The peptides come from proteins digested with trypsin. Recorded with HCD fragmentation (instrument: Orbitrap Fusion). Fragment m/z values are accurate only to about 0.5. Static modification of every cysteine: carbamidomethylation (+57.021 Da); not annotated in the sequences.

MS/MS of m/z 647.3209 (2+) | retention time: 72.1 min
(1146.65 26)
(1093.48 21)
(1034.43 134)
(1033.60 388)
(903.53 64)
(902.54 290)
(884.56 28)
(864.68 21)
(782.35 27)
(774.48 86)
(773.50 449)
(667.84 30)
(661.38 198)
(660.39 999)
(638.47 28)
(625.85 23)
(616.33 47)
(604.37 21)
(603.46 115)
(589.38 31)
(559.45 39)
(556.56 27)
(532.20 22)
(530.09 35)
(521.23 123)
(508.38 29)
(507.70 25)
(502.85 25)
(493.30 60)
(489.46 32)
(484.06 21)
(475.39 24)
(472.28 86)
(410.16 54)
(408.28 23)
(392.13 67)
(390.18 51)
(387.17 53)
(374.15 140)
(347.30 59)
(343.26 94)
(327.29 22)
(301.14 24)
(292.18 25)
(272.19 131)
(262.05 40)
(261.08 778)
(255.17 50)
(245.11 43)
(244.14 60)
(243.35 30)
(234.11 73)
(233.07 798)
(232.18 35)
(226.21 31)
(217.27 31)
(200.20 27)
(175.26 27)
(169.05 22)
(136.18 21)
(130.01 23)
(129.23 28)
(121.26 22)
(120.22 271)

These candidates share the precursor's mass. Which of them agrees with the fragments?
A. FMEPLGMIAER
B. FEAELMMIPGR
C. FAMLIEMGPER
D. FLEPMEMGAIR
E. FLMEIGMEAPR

E, peptide FLMEIGMEAPR.

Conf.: very high
Peak labels: 175.26 -> y1, 233.07 -> a2, 243.35 -> b2-H2O, 255.17 -> y2-NH3, 261.08 -> b2, 272.19 -> y2, 343.26 -> y3, 374.15 -> b3-H2O, 392.13 -> b3, 472.28 -> y4, 493.30 -> a4, 521.23 -> b4, 603.46 -> y5, 604.37 -> y5 13C, 616.33 -> b5-H2O, 638.47 -> p-H2O++, 660.39 -> y6, 661.38 -> y6 13C, 773.50 -> y7, 774.48 -> y7 13C, 884.56 -> y8-H2O, 902.54 -> y8, 903.53 -> y8 13C, 1033.60 -> y9, 1034.43 -> y9 13C, 1146.65 -> y10